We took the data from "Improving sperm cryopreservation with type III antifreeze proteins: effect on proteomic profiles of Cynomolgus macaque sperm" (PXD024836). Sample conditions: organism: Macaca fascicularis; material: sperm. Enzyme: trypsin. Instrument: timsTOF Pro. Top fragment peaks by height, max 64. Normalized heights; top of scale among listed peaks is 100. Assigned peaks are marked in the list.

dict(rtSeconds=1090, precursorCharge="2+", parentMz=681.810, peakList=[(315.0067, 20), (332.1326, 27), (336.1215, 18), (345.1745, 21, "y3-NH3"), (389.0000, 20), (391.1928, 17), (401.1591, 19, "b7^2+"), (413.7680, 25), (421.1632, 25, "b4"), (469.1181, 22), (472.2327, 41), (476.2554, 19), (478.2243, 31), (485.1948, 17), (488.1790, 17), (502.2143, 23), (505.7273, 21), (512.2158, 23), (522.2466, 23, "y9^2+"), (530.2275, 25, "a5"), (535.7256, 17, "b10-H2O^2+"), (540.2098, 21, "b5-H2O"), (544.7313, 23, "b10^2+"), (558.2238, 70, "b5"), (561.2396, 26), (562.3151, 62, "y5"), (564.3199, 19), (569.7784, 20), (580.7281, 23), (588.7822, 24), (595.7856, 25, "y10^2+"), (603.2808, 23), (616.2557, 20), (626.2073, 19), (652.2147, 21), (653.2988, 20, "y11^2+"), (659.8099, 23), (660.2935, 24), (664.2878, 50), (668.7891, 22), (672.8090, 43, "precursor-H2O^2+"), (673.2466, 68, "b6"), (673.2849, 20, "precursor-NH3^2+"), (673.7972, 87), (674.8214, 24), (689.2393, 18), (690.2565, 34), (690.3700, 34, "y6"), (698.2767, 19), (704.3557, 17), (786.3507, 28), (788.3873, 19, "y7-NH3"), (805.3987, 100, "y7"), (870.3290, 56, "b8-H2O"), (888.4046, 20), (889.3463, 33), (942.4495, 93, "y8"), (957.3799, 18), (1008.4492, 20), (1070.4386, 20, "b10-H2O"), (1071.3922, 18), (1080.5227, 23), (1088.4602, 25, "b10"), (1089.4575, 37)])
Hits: {"GDFTHDQSISQK": "firm"}
PTMs: none
Formula: C57H87N17O22
Theoretical neutral mass: 1361.6212 Da
Peptide ends: one end was not made by the enzyme